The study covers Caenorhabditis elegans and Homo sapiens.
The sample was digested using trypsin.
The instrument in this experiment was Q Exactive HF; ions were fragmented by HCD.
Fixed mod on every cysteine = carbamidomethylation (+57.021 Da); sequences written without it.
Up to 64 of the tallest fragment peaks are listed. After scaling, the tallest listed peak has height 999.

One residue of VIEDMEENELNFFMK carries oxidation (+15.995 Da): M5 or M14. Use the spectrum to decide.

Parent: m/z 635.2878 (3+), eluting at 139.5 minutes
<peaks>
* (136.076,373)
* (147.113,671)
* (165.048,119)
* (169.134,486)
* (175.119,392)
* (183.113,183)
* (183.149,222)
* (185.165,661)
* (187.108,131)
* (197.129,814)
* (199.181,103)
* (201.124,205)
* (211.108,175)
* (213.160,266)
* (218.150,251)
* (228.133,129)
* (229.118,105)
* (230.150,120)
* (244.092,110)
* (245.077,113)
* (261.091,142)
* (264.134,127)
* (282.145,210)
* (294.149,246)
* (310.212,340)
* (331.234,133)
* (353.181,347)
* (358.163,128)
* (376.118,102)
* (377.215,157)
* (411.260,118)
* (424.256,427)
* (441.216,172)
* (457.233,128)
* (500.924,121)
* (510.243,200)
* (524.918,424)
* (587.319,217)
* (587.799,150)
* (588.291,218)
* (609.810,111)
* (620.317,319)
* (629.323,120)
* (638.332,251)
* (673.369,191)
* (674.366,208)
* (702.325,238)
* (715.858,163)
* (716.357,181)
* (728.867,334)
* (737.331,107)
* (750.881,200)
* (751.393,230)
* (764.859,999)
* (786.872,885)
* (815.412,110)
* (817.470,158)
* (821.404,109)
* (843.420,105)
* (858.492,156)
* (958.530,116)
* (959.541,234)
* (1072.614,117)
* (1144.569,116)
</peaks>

The site is M14: VIEDMEENELNFFM(+15.99)K. The ions y2 at 294.149, y4 at 588.291 and y5 at 702.325 fit M14 and not M5.

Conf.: 0.99
Marked peaks: y1 at 147.113; a2 at 185.165; b2 at 213.160; y2-64 at 230.150; y2 at 294.149; y3 at 441.216; b4 at 457.233; y4 at 588.291; y5-64 at 638.332; y5 at 702.325; y6 at 815.412